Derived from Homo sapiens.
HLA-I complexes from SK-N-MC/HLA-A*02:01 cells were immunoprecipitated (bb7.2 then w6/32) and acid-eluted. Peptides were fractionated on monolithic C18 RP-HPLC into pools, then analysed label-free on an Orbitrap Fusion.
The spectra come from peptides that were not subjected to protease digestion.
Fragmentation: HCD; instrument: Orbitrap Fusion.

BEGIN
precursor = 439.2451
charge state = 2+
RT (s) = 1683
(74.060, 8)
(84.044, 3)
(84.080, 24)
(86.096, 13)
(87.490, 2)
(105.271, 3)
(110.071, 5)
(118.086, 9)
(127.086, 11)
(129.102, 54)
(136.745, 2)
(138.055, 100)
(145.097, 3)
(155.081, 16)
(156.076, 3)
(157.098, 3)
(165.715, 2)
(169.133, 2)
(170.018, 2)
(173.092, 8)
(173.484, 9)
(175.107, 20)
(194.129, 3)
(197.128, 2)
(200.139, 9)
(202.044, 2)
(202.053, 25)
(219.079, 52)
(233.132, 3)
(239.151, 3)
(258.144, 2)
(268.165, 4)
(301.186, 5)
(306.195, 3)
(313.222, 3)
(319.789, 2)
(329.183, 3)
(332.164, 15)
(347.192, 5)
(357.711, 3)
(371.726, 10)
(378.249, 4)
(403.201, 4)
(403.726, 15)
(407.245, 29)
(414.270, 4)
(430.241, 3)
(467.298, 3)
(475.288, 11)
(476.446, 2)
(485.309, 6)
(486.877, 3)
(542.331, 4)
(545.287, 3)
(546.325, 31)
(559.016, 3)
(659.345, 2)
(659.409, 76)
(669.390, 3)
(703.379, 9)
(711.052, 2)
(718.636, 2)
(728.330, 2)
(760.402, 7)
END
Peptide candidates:
1. AM(+15.99)LAKTAGV: high
Explained intensity: 55% | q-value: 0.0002 | Neutral mass: 876.476 Da
What each peak is: Imm-T (74.06), Imm-K-NH3 (84.08), Imm-L/I (86.10), y1 (118.09), b2-CH4SO (155.08), y2-H2O (157.10), y2 (175.11), b2 (219.08), b3-CH4SO (268.17), int AKT (301.19), int LAK (313.22), y4-H2O (329.18), b3 (332.16), y4 (347.19), y8-CH4SO(2+) (371.73), b4 (403.20), y8(2+) (403.73), precursor-CH4SO(2+) (407.25), int LAKT (414.27), precursor-H2O(2+) (430.24), b5-CH4SO (467.30), y5 (475.29), y6 (546.33), y7 (659.41), b7 (703.38), b8 (760.40)